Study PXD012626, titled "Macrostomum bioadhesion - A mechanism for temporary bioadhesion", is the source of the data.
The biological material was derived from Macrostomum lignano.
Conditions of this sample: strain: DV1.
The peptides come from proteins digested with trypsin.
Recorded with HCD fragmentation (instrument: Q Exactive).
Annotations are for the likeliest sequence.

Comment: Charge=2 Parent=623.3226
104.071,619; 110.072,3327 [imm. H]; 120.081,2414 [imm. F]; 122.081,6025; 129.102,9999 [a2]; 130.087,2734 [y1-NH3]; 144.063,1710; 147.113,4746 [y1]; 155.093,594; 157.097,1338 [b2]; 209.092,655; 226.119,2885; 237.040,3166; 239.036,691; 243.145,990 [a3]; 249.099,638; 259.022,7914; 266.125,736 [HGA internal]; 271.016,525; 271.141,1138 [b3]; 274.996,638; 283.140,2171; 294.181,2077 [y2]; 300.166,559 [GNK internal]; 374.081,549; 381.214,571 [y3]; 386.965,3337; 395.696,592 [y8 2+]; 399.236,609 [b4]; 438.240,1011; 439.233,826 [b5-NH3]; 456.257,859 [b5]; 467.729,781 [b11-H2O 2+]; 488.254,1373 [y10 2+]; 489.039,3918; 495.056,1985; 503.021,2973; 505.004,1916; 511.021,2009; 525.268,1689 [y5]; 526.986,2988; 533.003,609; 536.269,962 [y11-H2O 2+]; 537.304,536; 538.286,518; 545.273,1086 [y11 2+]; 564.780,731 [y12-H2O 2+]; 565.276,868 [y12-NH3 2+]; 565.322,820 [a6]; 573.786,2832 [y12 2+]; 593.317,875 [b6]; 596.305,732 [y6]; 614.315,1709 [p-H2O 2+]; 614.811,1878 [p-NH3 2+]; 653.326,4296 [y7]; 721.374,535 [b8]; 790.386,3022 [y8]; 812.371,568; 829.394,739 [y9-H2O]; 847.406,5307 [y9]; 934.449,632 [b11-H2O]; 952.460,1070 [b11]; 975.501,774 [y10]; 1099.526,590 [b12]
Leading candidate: VGNKGHGASGSFK
Confidence in the match: near certain
Modifications: none
Precursor mass error: +3.6 ppm
Matched intensity: 57%
Backbone bonds with an ion: 11 of 12